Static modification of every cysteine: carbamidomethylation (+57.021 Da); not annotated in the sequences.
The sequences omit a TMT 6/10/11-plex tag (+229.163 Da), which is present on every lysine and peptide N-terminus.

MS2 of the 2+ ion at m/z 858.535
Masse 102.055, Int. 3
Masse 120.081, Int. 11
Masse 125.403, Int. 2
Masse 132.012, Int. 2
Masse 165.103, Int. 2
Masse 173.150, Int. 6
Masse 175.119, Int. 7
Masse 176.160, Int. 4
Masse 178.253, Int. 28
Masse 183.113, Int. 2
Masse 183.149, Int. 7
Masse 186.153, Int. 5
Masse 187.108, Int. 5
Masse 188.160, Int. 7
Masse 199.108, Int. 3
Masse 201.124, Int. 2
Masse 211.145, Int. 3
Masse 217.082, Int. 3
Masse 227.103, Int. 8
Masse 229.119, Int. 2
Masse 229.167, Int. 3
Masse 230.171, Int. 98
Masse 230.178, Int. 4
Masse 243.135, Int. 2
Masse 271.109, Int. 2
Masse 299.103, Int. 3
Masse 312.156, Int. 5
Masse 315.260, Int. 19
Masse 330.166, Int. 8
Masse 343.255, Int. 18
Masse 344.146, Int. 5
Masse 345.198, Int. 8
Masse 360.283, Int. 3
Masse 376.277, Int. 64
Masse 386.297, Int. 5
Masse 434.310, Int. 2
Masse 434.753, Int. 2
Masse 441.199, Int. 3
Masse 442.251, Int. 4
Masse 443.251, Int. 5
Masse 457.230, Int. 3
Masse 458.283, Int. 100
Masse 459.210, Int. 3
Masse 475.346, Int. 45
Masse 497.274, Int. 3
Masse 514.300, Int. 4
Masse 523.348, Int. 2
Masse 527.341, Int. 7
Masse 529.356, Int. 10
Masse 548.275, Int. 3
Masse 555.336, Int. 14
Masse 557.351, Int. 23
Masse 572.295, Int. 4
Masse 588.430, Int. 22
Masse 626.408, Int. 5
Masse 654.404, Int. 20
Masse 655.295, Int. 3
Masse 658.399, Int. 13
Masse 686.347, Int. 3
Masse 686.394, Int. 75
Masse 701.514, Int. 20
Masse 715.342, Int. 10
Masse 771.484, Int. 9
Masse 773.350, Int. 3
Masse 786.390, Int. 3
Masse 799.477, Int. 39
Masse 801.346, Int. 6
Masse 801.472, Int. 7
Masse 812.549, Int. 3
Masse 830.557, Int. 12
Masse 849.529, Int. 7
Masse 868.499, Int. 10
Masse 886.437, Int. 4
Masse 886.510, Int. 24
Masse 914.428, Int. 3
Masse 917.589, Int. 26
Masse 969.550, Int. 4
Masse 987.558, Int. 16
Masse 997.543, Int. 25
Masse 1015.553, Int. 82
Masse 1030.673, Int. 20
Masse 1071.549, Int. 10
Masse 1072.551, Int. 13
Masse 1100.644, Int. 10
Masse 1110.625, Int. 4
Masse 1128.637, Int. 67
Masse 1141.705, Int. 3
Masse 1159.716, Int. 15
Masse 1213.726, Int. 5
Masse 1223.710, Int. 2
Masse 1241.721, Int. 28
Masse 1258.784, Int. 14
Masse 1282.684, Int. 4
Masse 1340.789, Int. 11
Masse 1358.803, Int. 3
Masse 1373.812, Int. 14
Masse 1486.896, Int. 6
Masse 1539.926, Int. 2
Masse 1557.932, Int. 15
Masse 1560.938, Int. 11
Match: LDVELSELIVK [99%]
PTMs: only the fixed ones
Formula: C73[13C]8H140N14[15N]2O23
Explained intensity: 76%
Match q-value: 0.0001
Source protein: Uncharacterized protein (Dhaf_2679, B8FW93)
Protein's organism: Desulfitobacterium hafniense
Annotated peaks:
458.283  b2
230.171  whole tag
1015.553  b7
686.394  b4
1128.637  b8
376.277  y1
475.346  y2
799.477  b5
1241.721  b9
917.589  y6
997.543  b7-H2O
886.510  b6
557.351  b3
588.430  y3
701.514  y4
1030.673  y7
315.260  a1
343.255  b1
987.558  a7
1159.716  y8
1373.812  y10
1258.784  y9
658.399  a4
830.557  y5
1340.789  b10
1100.644  a8
868.499  b6-H2O
529.356  a3
771.484  a5
330.166  internal ELS
849.529  prec-H2O++
1213.726  a9
312.156  internal ELS-H2O
344.146  internal DVE
443.251  internal LSEL
1110.625  b8-H2O
217.082  internal SE
812.549  y5-H2O
459.210  internal ELSE
457.230  internal DVEL
102.055  immonium E
1141.705  y8-H2O
229.119  internal VE
201.124  internal LS
1223.710  b9-H2O
183.113  internal LS-H2O
243.135  internal EL

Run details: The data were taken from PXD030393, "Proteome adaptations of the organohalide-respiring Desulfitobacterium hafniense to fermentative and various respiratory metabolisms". The sample under study is from Desulfitobacterium hafniense DCB-2. The protein sample was treated with trypsin for digestion. Run on Orbitrap Fusion Lumos, fragmented with HCD.